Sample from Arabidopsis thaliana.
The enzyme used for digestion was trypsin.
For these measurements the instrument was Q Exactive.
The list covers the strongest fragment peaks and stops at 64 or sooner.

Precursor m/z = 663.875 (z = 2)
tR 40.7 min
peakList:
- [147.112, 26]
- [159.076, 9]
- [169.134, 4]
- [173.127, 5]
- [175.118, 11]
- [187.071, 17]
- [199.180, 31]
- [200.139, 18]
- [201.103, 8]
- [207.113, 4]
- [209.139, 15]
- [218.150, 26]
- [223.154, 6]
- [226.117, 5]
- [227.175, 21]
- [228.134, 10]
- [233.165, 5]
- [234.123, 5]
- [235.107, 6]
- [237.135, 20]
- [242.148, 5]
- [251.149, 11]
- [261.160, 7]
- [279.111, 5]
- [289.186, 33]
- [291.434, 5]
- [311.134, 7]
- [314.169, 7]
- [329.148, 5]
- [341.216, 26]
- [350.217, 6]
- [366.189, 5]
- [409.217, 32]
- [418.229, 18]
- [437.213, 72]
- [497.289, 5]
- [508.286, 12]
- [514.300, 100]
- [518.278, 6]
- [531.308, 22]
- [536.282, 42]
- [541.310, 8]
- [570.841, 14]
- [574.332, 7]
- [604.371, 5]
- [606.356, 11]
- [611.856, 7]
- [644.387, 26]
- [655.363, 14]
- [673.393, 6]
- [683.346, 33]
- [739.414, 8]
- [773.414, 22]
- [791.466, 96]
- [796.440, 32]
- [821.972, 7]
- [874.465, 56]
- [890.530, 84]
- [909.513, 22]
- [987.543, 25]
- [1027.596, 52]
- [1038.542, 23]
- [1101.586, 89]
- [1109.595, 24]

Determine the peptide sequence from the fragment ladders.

The 2+ precursor at m/z 663.875 corresponds to a neutral mass of 1325.735 Da.

y ions: C-terminus first, starting mass water plus a proton (19.018):
y1 147.112: +128.094 = K
y2 218.150: +71.038 = A
y3 289.186: +71.036 = A
y4 418.229: +129.043 = E
y5 531.308: +113.079 = L/I
y6 644.387: +113.079 = L/I
y7 791.466: +147.079 = F
y8 890.530: +99.064 = V
y9 1027.596: +137.066 = H
Taking the last y ion from MH+ leaves 299.15 = tentatively L/I + W, order unknown

Reading from the N-terminal end, the b series starts at a proton (1.007):
b? 187.071: +186.064 = tentatively W, or A + D, or E + G, order unknown
b? 437.213: +250.142 = tentatively H + L/I, order unknown
b? 536.282: +99.069 = V
b? 683.346: +147.064 = F
b? 796.440: +113.094 = L/I
b? 909.513: +113.073 = L/I
b? 1038.542: +129.029 = E
b? 1109.595: +71.053 = A
Delta mass, final b ion to full peptide (MH+ minus water): 199.14 = tentatively A + K, order unknown

Between the cleavages of b 187.071 and y 1027.596, by the precursor mass: 113.08 = L/I

Result: (186.064 Da)LHVFLLEAAK, incomplete where a mass is shown. Each L may be isoleucine.

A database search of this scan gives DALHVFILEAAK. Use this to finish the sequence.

- DA: calculated 186.064, observed 186.064
Total: 1325.734 Da calculated, 1325.735 Da from the precursor.

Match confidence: very high, 99%
Ion assignments: 147.112 -> y1, 159.076 -> a2, 187.071 -> b2, 200.139 -> y2-H2O, 209.139 -> internal-HV-CO, 218.150 -> y2, 223.154 -> internal-LH-CO, 233.165 -> internal-FI-CO, 237.135 -> internal-HV, 251.149 -> internal-LH, 261.160 -> internal-FI, 289.186 -> y3, 314.169 -> internal-LEA, 350.217 -> internal-LHV, 409.217 -> a4, 418.229 -> y4, 437.213 -> b4, 497.289 -> internal-LHVF, 508.286 -> a5, 514.300 -> y9 2+, 518.278 -> b5-H2O, 531.308 -> y5, 536.282 -> b5, 570.841 -> y10 2+, 606.356 -> y11 2+, 644.387 -> y6, 655.363 -> precursor-NH3 2+, 683.346 -> b6, 791.466 -> y7, 796.440 -> b7, 890.530 -> y8, 909.513 -> b8, 1027.596 -> y9, 1038.542 -> b9, 1109.595 -> b10
Another precursor seems to contribute: IINLTELELNR [z=2] - 175.118 -> y1, 227.175 -> b2, 341.216 -> b3, 773.414 -> y6, 874.465 -> y7, 987.543 -> y8, 1101.586 -> y9